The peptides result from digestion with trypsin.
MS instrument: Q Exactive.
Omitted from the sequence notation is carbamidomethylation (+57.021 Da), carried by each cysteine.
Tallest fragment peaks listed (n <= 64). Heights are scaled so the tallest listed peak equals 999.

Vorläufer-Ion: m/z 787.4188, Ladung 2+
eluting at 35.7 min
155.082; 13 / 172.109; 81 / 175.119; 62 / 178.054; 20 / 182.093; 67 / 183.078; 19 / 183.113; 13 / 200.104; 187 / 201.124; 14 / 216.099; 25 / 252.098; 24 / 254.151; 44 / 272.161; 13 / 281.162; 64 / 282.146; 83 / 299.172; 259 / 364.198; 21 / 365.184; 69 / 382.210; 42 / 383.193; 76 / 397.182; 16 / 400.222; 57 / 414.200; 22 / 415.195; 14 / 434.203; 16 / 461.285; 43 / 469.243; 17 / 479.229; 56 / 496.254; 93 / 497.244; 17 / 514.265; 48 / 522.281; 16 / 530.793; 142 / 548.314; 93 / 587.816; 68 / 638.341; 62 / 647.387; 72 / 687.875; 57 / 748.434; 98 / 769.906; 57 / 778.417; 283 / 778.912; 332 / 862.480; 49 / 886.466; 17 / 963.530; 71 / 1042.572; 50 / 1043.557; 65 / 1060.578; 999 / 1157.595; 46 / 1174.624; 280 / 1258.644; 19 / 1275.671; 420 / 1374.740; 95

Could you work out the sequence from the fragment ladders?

Precursor at m/z 787.4188 and 2+, hence neutral mass 1572.823 Da.

The y series goes from the C-terminus, and its starting value is water plus a proton (19.018):
y1 175.119: +156.101 = R
y 461.285: +286.166 = a gap (residues unknown)
y 548.314: +87.029 = S
y 647.387: +99.073 = V
y 748.434: +101.047 = T
y 862.480: +114.046 = N
y 963.530: +101.050 = T
y 1060.578: +97.048 = P
y 1174.624: +114.046 = N
y 1275.671: +101.047 = T
y 1374.740: +99.069 = V
Delta (MH+ - last y): 199.09 = a gap consistent with A + Q

The b series goes from the N-terminus, and its starting value is a proton (1.007):
b2 200.104: +199.097 = a gap consistent with A + Q
b3 299.172: +99.068 = V
b4 400.222: +101.050 = T
b5 514.265: +114.043 = N

Together the steps give (199.097 Da)VTNPTNTVS(286.166 Da)R, with each open stretch written as its mass.

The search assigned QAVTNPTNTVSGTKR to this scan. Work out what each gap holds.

199.097 Da is QA, whose residues add up to 199.096.
286.166 Da is GTK, whose residues add up to 286.164.
Its calculated mass is 1572.822 Da, and the precursor gives 1572.823.

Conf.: 99%
Labelled peaks: 1060.578: y10, 1275.671: y12, 778.912: prec-NH3++, 778.417: prec-H2O++, 1174.624: y11, 299.172: b3, 200.104: b2, 530.793: y10++, 748.434: y7, 1374.740: y13, 496.254: b5-H2O, 548.314: y5, 282.146: b3-NH3, 172.109: a2, 383.193: b4-NH3, 647.387: y6, 963.530: y9, 587.816: y11++, 182.093: b2-H2O, 1043.557: y10-NH3, 281.162: b3-H2O, 175.119: y1, 638.341: y12++, 400.222: b4, 687.875: y13++, 1042.572: y10-H2O, 862.480: y8, 514.265: b5, 1157.595: y11-NH3, 254.151: int. AVT-H2O, 461.285: y4, 382.210: b4-H2O, 216.099: int. TN, 414.200: int. TNPT, 1258.644: y12-NH3, 183.078: b2-NH3, 497.244: b5-NH3, 522.281: y10-NH3++, 201.124: int. VT, 272.161: int. AVT, 183.113: int. VT-H2O